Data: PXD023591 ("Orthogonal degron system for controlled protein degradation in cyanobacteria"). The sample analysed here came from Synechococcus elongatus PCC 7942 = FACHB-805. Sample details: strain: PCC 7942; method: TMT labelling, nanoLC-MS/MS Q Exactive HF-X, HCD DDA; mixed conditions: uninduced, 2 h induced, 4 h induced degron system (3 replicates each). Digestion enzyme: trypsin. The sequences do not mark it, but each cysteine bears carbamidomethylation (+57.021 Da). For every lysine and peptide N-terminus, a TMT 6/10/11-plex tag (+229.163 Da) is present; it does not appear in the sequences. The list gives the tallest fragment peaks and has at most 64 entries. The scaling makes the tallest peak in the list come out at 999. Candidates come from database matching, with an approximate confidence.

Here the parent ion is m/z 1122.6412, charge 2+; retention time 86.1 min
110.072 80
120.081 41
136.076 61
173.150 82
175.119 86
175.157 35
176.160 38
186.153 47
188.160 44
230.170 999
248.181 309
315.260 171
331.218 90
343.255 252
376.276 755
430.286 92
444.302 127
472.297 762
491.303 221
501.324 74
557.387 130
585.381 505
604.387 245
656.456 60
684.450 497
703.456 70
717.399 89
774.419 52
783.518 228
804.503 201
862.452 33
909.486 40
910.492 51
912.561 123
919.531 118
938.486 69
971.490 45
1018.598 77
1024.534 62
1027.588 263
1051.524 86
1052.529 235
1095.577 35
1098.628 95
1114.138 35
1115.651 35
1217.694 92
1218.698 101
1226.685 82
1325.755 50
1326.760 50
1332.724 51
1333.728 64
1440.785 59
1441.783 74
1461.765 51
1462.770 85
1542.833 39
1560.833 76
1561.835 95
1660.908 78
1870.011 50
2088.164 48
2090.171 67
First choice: LEIVVEDAQVDTVIDK
Confidence in the match: confident
PTMs: only the fixed ones | Chemical formula: C94[13C]8H172N20[15N]2O33 | Calculated mass: 2243.2666 Da | Intensity explained: 76% | Protein: Nitrogen regulatory protein P-II (glnB, P0A3F4) | Species: Synechococcus elongatus | Neutral mass: 2243.268 Da | Stretches of unproven order: none
Assignments: 230.170 tag ion, 315.260 a1+, 343.255 b1+, 376.276 y1+, 444.302 a2+, 472.297 b2+, 491.303 y2+, 557.387 a3+, 585.381 b3+, 604.387 y3+, 656.456 a4+, 684.450 b4+, 703.456 y4+, 783.518 b5+, 804.503 y5+, 912.561 b6+, 919.531 y6+, 1018.598 y7+, 1027.588 b7+, 1098.628 b8+, 1114.138 p-NH3++, 1217.694 y9+, 1218.698 y9+ M+1, 1226.685 b9+, 1325.755 b10+, 1326.760 b10+ M+1, 1332.724 y10+, 1333.728 y10+ M+1, 1440.785 b11+, 1441.783 b11+ M+1, 1461.765 y11+, 1462.770 y11+ M+1, 1542.833 y12-H2O+, 1560.833 y12+, 1561.835 y12+ M+1